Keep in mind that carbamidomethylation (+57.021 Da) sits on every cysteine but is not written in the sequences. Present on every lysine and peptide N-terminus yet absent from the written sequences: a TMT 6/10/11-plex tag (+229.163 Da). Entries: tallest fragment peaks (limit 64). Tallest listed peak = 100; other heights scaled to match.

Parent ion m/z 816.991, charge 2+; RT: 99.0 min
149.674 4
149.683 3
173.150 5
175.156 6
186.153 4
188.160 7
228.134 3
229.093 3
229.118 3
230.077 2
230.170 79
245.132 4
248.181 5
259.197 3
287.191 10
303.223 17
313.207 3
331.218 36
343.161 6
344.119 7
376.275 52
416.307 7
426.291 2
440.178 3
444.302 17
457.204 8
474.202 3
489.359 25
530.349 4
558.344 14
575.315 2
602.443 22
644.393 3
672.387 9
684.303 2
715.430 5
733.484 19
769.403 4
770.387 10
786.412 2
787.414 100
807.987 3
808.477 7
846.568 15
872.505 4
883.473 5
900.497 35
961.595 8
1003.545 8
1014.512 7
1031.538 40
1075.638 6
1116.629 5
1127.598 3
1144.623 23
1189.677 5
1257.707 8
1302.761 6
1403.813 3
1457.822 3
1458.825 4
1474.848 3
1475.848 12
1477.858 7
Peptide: TLNNDIMLIK
Match confidence: medium
Close rivals: TLNNDIMLLK (very low)
Measured neutral mass: 1631.967 Da
Explained peaks, taking the likeliest candidate:
376.275  y1
489.359  y2
602.443  y3
733.484  y4
846.568  y5
961.595  y6
1075.638  y7
1189.677  y8
1302.761  y9
331.218  b1
444.302  b2
558.344  b3
672.387  b4
787.414  b5
900.497  b6
1031.538  b7
1144.623  b8
1257.707  b9
426.291  b2-H2O
769.403  b5-H2O
770.387  b5-NH3
883.473  b6-NH3
1014.512  b7-NH3
1127.598  b8-NH3
303.223  a1
416.307  a2
530.349  a3
644.393  a4
872.505  a6
1003.545  a7
1116.629  a8
807.987  p-H2O 2+
808.477  p-NH3 2+
228.134  int(LN)
229.093  int(NN)
229.118  int(DI)
230.077  int(ND)
245.132  int(IM)
343.161  int(NDI)
344.119  int(NND)
457.204  int(LNND)
474.202  int(NDIM)
230.170  intact tag

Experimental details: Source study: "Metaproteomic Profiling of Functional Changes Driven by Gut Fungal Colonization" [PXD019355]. Sample species: Mus musculus. Sample details: material: jejunal tissue. Digestion of the proteins employed trypsin. Fragment spectra were generated by HCD and measured on Orbitrap Fusion Lumos.